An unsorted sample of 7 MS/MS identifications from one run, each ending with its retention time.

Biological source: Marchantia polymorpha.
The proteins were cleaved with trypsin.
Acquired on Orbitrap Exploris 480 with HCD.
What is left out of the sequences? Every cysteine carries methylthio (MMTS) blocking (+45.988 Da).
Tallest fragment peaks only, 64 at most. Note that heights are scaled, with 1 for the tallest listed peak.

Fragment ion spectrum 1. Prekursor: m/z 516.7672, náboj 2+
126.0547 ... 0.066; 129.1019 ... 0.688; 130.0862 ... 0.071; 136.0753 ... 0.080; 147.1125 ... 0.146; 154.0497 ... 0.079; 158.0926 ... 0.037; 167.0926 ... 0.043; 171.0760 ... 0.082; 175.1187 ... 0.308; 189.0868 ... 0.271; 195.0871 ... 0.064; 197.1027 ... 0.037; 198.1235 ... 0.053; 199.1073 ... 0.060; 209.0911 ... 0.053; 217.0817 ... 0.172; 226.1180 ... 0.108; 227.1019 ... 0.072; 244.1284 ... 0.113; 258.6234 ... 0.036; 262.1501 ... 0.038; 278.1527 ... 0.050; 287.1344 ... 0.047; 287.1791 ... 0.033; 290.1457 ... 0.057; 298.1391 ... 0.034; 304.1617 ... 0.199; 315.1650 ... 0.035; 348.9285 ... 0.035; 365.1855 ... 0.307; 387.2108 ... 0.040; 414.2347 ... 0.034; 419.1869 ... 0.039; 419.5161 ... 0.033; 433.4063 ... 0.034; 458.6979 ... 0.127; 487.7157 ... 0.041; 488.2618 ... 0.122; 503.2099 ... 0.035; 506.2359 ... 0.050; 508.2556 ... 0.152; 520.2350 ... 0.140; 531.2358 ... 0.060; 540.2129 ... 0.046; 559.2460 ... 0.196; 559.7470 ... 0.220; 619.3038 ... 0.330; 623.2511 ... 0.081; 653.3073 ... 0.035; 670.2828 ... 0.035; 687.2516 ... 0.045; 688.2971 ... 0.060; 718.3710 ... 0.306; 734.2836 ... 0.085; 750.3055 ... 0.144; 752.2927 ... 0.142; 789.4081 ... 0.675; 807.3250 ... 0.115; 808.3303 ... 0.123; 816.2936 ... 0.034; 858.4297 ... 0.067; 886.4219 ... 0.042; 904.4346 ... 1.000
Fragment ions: 175.1187 is y1, 304.1617 is y2, 520.2350 is y4, 619.3038 is y5, 718.3710 is y6, 789.4081 is y7, 904.4346 is y8, 244.1284 is b2, 315.1650 is b3, 414.2347 is b4, 158.0926 is y1-NH3, 287.1344 is y2-NH3, 503.2099 is y4-NH3, 886.4219 is y8-H2O, 226.1180 is b2-H2O, 227.1019 is b2-NH3, 298.1391 is b3-NH3, 199.1073 is b4-NH3 2+, 508.2556 is precursor-NH3 2+, 189.0868 is internal-SE-CO, 217.0817 is internal-SE
Candidate peptides: {"KN[Deamidated]AVVSEER": "firm, 99%"}
Eluted at 17.3 min

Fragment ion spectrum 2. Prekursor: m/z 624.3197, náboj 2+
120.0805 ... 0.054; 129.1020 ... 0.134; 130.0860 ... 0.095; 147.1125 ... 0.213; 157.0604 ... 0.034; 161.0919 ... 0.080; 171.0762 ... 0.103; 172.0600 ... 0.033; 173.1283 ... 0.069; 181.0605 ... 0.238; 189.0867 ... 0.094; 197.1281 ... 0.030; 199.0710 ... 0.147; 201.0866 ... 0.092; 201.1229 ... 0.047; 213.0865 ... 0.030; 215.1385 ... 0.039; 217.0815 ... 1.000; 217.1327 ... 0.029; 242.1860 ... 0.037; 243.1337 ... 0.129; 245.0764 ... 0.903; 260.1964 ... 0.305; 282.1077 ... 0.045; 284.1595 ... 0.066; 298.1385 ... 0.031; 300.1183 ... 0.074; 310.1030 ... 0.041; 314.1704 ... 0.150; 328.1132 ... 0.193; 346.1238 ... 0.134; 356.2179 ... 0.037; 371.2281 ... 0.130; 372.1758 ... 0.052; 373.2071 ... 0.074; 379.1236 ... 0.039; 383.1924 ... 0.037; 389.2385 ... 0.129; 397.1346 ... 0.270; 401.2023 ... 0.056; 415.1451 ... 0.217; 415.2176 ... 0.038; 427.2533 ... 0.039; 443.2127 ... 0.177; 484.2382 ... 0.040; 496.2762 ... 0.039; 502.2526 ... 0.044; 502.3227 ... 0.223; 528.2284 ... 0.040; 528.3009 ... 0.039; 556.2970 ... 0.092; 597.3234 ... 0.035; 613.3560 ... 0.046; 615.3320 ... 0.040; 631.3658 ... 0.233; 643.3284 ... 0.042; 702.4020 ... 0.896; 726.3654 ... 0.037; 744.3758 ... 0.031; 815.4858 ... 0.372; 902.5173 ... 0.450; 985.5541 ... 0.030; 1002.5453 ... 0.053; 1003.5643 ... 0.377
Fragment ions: 147.1125 is y1, 260.1964 is y2, 389.2385 is y3, 502.3227 is y4, 631.3658 is y5, 702.4020 is y6, 815.4858 is y7, 902.5173 is y8, 1003.5643 is y9, 245.0764 is b2, 346.1238 is b3, 129.1020 is y1-H2O, 130.0860 is y1-NH3, 242.1860 is y2-H2O, 371.2281 is y3-H2O, 613.3560 is y5-H2O, 985.5541 is y9-H2O, 328.1132 is b3-H2O, 415.1451 is b4-H2O, 528.2284 is b5-H2O, 217.0815 is a2, 161.0919 is internal-TS-CO, 171.0762 is internal-TS-H2O, 173.1283 is internal-SI-CO, 189.0867 is internal-TS, 201.0866 is internal-AE, 201.1229 is internal-SI, 215.1385 is internal-EL-CO, 243.1337 is internal-EL, 314.1704 is internal-IAE, 356.2179 is internal-LEL, 372.1758 is internal-ELE, 373.2071 is internal-TSIA, 401.2023 is internal-SIAE, 427.2533 is internal-IAEL, 443.2127 is internal-AELE
Candidate peptides: {"DETSIAELELK": "firm, 99%"}
Eluted at 83.6 min

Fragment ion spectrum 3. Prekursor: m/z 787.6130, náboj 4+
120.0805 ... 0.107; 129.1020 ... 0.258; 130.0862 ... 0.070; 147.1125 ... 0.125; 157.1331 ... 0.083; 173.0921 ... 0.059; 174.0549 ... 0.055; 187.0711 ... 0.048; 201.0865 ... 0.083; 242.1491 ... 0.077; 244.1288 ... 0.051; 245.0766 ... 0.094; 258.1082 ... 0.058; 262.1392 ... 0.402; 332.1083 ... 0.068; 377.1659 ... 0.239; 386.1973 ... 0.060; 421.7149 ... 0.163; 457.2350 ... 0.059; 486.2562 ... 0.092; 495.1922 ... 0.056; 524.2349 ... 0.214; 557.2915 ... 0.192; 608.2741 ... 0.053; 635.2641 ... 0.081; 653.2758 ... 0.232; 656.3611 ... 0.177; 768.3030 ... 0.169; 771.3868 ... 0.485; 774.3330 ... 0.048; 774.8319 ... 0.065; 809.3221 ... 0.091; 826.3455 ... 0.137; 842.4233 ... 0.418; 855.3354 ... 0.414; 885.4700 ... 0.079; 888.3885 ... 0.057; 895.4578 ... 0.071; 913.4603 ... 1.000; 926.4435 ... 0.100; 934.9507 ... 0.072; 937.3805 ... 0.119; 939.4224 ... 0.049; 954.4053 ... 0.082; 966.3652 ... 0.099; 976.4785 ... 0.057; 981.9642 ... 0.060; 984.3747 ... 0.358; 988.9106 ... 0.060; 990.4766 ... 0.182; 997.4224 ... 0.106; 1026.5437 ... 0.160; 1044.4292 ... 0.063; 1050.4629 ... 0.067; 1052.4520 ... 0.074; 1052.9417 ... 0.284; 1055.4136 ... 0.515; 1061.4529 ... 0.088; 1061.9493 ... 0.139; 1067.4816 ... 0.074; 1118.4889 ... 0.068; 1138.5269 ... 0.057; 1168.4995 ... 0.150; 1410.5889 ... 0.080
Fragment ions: 147.1125 is y1, 262.1392 is y2, 377.1659 is y3, 524.2349 is y4, 653.2758 is y5, 768.3030 is y6, 855.3354 is y7, 984.3747 is y8, 1055.4136 is y9, 1168.4995 is y10, 1410.5889 is y12, 774.3330 is y13 2+, 888.3885 is y15 2+, 997.4224 is y16 2+, 1061.4529 is y17 2+, 486.2562 is b4, 557.2915 is b5, 656.3611 is b6, 771.3868 is b7, 386.1973 is b7 2+, 842.4233 is b8, 421.7149 is b8 2+, 913.4603 is b9, 457.2350 is b9 2+, 1026.5437 is b10, 926.4435 is b16 2+, 990.4766 is b17 2+, 129.1020 is y1-H2O, 130.0862 is y1-NH3, 244.1288 is y2-H2O, 635.2641 is y5-H2O, 966.3652 is y8-H2O, 988.9106 is y16-NH3 2+, 1052.4520 is y17-H2O 2+, 1052.9417 is y17-NH3 2+, 895.4578 is b9-H2O, 981.9642 is b17-NH3 2+, 885.4700 is a9, 173.0921 is internal-AE-CO, 187.0711 is internal-DA, 201.0865 is internal-AE, 242.1491 is internal-IQ, 245.0766 is internal-ED, 258.1082 is internal-DAA, 332.1083 is internal-ESD, 495.1922 is internal-DHNQ, 120.0805 is immonium F, 774.8319 is y13 2+ 13C, 1061.9493 is y17 2+ 13C
Candidate peptides: {"KIEDAVDAAIQW[Dioxidation]LDHNQLAESDEFDDK": "good, 90%"}
Eluted at 122.3 min

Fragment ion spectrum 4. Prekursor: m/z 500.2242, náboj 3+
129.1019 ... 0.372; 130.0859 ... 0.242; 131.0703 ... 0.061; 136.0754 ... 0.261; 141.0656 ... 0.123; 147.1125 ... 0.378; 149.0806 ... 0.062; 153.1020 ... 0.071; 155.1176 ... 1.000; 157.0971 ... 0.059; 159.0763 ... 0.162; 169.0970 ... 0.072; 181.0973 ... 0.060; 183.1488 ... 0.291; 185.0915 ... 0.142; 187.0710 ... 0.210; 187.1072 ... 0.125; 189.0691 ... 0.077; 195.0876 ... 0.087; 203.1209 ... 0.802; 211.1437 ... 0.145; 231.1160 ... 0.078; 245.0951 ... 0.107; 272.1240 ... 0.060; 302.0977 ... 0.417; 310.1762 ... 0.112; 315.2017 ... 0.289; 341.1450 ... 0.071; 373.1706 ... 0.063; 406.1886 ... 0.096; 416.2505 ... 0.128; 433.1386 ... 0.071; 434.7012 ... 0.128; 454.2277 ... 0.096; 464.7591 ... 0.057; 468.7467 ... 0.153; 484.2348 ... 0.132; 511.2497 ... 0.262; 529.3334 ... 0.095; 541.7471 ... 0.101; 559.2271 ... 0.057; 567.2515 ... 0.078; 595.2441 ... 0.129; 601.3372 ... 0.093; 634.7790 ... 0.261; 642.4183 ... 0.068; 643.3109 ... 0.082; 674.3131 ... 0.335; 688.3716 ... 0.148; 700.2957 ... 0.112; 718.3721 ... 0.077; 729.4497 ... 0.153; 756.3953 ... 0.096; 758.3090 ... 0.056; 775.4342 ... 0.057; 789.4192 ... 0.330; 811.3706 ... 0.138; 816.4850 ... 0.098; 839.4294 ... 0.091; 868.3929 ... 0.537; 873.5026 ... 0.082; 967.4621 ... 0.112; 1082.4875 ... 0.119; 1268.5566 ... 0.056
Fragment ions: 147.1125 is y1, 310.1762 is y2, 454.2277 is y4, 511.2497 is y5, 674.3131 is y6, 811.3706 is y7, 406.1886 is y7 2+, 868.3929 is y8, 434.7012 is y8 2+, 967.4621 is y9, 484.2348 is y9 2+, 1082.4875 is y10, 541.7471 is y10 2+, 1268.5566 is y12, 634.7790 is y12 2+, 700.2957 is y13 2+, 231.1160 is b2, 595.2441 is b12 2+, 129.1019 is y1-H2O, 130.0859 is y1-NH3, 203.1209 is a2, 157.0971 is internal-VG, 159.0763 is internal-GE-CO, 187.0710 is internal-GE, 189.0691 is internal-MG, 195.0876 is internal-GH, 272.1240 is internal-DVG, 302.0977 is internal-GED, 433.1386 is internal-MGED, 136.0754 is immonium Y
Candidate peptides: {"VMGEDVGHYGGSYK": "firm, 99%"}
Eluted at 47.5 min

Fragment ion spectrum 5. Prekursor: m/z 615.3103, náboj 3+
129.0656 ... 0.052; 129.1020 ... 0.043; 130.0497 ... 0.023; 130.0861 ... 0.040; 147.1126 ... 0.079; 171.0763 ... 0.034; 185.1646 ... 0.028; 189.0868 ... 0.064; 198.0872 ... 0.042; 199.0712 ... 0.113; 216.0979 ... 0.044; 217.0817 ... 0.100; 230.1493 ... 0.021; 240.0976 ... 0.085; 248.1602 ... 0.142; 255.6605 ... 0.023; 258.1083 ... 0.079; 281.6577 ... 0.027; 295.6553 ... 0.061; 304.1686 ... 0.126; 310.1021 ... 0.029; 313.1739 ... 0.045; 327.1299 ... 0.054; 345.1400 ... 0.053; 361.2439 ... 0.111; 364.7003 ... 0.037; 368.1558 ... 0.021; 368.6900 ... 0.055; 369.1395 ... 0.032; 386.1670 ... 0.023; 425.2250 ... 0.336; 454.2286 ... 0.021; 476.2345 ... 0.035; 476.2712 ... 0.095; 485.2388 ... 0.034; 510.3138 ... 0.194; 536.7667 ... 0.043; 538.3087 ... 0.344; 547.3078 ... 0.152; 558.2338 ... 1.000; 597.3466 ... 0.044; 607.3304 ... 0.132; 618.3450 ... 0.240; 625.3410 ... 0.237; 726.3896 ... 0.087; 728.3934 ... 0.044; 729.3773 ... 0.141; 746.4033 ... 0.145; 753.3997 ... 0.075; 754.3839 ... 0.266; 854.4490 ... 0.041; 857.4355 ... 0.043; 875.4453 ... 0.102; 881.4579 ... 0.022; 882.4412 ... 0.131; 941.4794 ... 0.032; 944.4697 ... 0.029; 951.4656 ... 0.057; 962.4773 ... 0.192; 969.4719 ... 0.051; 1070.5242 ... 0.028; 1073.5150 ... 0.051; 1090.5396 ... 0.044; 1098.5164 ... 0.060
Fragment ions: 147.1126 is y1, 248.1602 is y2, 361.2439 is y3, 476.2712 is y4, 547.3078 is y5, 618.3450 is y6, 746.4033 is y7, 875.4453 is y8, 962.4773 is y9, 1090.5396 is y10, 425.2250 is b4, 538.3087 is b5, 625.3410 is b6, 313.1739 is b6 2+, 754.3839 is b7, 882.4412 is b8, 969.4719 is b9, 485.2388 is b9 2+, 1098.5164 is b10, 129.1020 is y1-H2O, 130.0861 is y1-NH3, 230.1493 is y2-H2O, 728.3934 is y7-H2O, 729.3773 is y7-NH3, 364.7003 is y7-H2O 2+, 857.4355 is y8-H2O, 944.4697 is y9-H2O, 1073.5150 is y10-NH3, 536.7667 is y10-H2O 2+, 607.3304 is b6-H2O, 304.1686 is b6-H2O 2+, 368.6900 is b7-H2O 2+, 951.4656 is b9-H2O, 476.2345 is b9-H2O 2+, 510.3138 is a5, 597.3466 is a6, 726.3896 is a7, 854.4490 is a8, 941.4794 is a9, 1070.5242 is a10, 189.0868 is internal-SQ[Deamidated]-CO, 198.0872 is internal-QS-H2O, 199.0712 is internal-SQ[Deamidated]-H2O, 216.0979 is internal-QS, 217.0817 is internal-SQ[Deamidated], 258.1083 is internal-Q[Deamidated]Q, 327.1299 is internal-SQ[Deamidated]Q-H2O, 345.1400 is internal-SQ[Deamidated]Q, 386.1670 is internal-QAAD
Candidate peptides: {"RGPNISQ[Deamidated]QSEQAADLTK": "good, 90%", "RGPNISQQ[Deamidated]SEQAADLTK": "speculative, 10%"}
Too few site-determining ions to place the modification firmly.
Eluted at 47.1 min

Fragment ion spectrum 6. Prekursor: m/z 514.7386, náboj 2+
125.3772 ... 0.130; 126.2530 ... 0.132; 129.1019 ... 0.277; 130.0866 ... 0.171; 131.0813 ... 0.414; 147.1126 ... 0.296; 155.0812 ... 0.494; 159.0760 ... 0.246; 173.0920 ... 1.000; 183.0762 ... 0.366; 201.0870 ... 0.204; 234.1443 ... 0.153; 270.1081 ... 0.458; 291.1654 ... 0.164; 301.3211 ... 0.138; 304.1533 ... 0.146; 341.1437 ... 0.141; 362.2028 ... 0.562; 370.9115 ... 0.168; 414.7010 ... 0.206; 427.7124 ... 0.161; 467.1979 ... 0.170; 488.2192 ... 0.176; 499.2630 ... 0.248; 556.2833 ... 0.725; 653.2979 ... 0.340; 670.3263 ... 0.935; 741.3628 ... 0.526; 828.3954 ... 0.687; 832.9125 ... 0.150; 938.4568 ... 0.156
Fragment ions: 147.1126 is y1, 234.1443 is y2, 291.1654 is y3, 362.2028 is y4, 499.2630 is y5, 556.2833 is y6, 670.3263 is y7, 741.3628 is y8, 828.3954 is y9, 414.7010 is y9 2+, 201.0870 is b2, 129.1019 is y1-H2O, 130.0866 is y1-NH3, 653.2979 is y7-NH3, 183.0762 is b2-H2O, 270.1081 is b3-H2O, 341.1437 is b4-H2O, 173.0920 is a2, 131.0813 is internal-AS-CO, 159.0760 is internal-AS
Candidate peptides: {"EASANGHAGSK": "firm, 99%"}
Eluted at 11.4 min

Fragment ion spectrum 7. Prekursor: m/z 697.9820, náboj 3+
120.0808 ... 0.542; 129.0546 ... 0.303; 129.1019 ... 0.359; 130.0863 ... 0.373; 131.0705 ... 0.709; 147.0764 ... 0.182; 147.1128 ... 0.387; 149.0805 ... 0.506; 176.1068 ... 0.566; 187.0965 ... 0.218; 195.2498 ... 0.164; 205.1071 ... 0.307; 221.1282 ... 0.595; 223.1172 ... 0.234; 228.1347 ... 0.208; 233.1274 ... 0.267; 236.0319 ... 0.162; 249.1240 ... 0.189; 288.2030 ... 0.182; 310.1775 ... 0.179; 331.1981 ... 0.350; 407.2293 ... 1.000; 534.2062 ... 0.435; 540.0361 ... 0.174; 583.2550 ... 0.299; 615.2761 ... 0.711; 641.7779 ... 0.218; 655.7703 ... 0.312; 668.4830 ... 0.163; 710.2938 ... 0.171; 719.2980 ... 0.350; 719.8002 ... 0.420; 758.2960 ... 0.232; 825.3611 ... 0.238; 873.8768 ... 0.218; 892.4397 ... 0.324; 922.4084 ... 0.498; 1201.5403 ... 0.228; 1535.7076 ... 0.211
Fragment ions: 147.1128 is y1, 310.1775 is y2, 407.2293 is y3, 892.4397 is y7, 1201.5403 is y10, 825.3611 is y14 2+, 873.8768 is y15 2+, 922.4084 is y16 2+, 249.1240 is b2, 615.2761 is b6, 129.1019 is y1-H2O, 130.0863 is y1-NH3, 147.0764 is y2-NH3 2+, 221.1282 is a2, 120.0808 is immonium F
Candidate peptides: {"FTPPDGFEN[Deamidated]GHDLEQPYK": "good, 95%"}
Eluted at 79.7 min